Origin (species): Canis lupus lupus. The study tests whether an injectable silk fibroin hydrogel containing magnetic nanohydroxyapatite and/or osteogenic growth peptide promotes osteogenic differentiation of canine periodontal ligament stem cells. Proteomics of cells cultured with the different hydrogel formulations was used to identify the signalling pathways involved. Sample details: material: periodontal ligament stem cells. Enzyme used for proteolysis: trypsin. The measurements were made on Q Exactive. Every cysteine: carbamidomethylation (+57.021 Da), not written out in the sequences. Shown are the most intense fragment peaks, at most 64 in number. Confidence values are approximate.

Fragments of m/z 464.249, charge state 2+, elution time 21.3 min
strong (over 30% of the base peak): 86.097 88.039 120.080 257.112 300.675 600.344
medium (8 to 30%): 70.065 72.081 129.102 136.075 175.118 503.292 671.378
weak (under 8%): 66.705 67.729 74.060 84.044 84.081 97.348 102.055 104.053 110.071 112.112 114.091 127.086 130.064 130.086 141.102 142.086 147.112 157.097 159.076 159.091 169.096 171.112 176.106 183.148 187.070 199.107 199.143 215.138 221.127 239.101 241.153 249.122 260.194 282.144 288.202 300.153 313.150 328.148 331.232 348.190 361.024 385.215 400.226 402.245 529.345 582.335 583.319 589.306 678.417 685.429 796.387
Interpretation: [+27.9949]-LDAPTNLR
Confidence: strong, 85%
Other candidates: other (very weak, 15%)
PTMs: formylation on the N-terminus
Calculated monoisotopic mass: 926.4821 Da
Matched intensity: 68%
Cleavages seen: 7 of 7
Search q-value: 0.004
Precursor neutral mass: 926.483 Da
Order taken from the database: none
Interpreted peaks: immonium P 70.065; immonium T 74.060; immonium L/I 86.097; immonium D 88.039; a1 114.091; int AP-CO 141.102; b1 142.086; int DA-CO 159.076; int AP 169.096; int PT-CO 171.112; y1 175.118; int DA 187.070; int PT 199.107; b2-H2O 239.101; b2 257.112; y2 288.202; a3 300.153; y5++ 300.675; int PTN 313.150; b3 328.148; y3-NH3 385.215; y3 402.245; y4 503.292; y5-H2O 582.335; y5-NH3 583.319; y5 600.344; y6 671.378